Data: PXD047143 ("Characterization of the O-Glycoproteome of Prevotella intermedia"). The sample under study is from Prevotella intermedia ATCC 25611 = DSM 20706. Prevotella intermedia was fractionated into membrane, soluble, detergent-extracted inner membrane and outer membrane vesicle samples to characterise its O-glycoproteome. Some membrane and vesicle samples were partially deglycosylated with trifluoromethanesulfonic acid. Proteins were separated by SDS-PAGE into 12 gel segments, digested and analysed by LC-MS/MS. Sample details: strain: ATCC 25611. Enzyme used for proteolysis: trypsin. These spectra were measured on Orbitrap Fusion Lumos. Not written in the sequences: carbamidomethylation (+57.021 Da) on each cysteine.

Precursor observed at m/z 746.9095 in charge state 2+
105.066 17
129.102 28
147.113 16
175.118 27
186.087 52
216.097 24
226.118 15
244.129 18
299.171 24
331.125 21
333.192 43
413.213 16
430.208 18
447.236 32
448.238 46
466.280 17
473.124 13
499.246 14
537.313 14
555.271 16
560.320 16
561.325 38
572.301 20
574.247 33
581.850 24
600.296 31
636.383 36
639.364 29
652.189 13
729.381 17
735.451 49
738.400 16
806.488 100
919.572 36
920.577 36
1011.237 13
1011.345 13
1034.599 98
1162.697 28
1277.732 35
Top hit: SQDKDLAVVAYKR - very high
Mods: none | Molecular formula: C65H109N19O21 | Calculated monoisotopic mass: 1491.8045 Da | Intensity explained: 56% | Protein match: Elongation factor Ts (tsf, A0AAD1BI84) | Position in protein: 320-332 | Species: Prevotella intermedia | Measured neutral mass: 1491.804 Da | Order not shown by the fragments: S1-Q2, Y11-K12
Matched peaks: 806.49 [y7], 1034.60 [y9], 735.45 [y6], 636.38 [y5], 920.58 [y8 13C], 919.57 [y8], 1277.73 [y11], 574.25 [b5], 639.36 [y11(2+)], 1162.70 [y10], 175.12 [y1], 581.85 [y10(2+)], 216.10 [b2], 331.13 [b3], 244.13 [internal-DK], 466.28 [y3], 738.40 [prec-17(2+)], 537.31 [y4]